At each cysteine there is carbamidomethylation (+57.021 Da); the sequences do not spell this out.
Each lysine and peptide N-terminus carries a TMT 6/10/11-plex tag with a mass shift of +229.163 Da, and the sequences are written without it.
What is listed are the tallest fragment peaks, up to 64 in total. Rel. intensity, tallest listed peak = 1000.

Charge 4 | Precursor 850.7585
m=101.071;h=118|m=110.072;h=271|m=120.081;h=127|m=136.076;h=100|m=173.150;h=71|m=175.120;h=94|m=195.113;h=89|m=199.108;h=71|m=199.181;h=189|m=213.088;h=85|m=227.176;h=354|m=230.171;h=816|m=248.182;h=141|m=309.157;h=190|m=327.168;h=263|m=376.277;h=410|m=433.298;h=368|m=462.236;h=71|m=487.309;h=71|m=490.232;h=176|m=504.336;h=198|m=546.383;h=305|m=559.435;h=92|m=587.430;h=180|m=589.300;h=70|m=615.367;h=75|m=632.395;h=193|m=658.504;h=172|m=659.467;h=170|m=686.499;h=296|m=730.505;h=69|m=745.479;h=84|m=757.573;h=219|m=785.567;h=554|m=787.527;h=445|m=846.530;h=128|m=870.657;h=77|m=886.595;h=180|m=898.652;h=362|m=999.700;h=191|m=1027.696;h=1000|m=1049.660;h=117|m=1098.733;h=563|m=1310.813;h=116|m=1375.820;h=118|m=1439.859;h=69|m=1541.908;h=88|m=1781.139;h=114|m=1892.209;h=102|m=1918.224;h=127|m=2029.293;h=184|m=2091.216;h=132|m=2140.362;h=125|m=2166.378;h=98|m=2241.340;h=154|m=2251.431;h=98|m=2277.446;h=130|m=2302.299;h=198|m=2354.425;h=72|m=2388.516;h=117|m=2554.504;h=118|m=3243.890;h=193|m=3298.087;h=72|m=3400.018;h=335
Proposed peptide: KVVLEAPDETTLKELAETLQQK (confident)
Modifications: only the fixed ones
Matched intensity: 56%
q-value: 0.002
Source protein: Putative peptidyl-tRNA hydrolase PTRHD1 (PTRHD1, Q6GMV3)
Organism: Homo sapiens
Observed mass: 3399.005 Da
Interpreted peaks: y1 (376.277), y2 (504.336), y3 (632.395), y4 (745.479), y5 (846.530), y16 (2302.299), b1 (587.430), b2 (686.499), b3 (785.567), b4 (898.652), b5 (1027.696), b6 (1098.733), b8 (1310.813), b9 (1439.859), b14 (2241.340), b15 (2354.425), b17 (2554.504), y2-17 (487.309), y3-17 (615.367), b19-18^2 (1375.820), a1 (559.435), a2 (658.504), a3 (757.573), a4 (870.657), a5 (999.700), parent (3400.018), internal PD (213.088), imm. Q (101.071), tag ion (230.171)

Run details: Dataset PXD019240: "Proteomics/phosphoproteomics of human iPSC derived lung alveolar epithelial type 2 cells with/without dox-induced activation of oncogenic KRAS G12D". Organism: Homo sapiens. Sample details: strain: iPSC line with NKX2-1 GFP and SFTPC tdTomato reporters; material: iPSC-derived alveolar epithelial type 2 cells; genotype: doxycycline-inducible KRAS G12D in AAVS1; extract: whole proteome; tmt mix: doxycycline vs vehicle. Digestion enzyme: trypsin. Instrument of acquisition: Q Exactive HF-X. Note that fragments of known charge are reported as if singly charged.